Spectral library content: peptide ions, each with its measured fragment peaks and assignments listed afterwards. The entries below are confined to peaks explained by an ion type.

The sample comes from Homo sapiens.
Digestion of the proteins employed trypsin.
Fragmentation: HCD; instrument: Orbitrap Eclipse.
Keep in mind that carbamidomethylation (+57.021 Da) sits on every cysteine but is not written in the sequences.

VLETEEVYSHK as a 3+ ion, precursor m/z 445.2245
129.1020  1000 = y1-H2O
185.1645  783 = a2
633.3362  539 = y5
136.0756  536 = imm(Y)
534.2651  439 = y4
147.1130  427 = y1
130.0865  338 = y1-NH3
213.1600  308 = b2
762.3768  235 = y6
372.6866  229 = y6-H2O 2+
284.1707  226 = y2
992.4670  213 = y8
891.4243  154 = y7
Match confidence: confident, 99%

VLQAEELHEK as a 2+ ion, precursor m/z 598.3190
855.4208  1000 = y7
185.1645  968 = a2
483.7341  690 = y8-NH3 2+
983.4835  515 = y8
966.4508  481 = y8-NH3
483.2365  425 = y8-H2O 2+
129.1021  424 = y1-H2O
784.3895  408 = y6
413.2142  269 = y3
655.3408  230 = y5
147.1131  218 = y1
213.1601  187 = b2
242.1504  160 = LQ internal
276.1559  144 = y2
526.3040  143 = y4
Match confidence: confident, 99%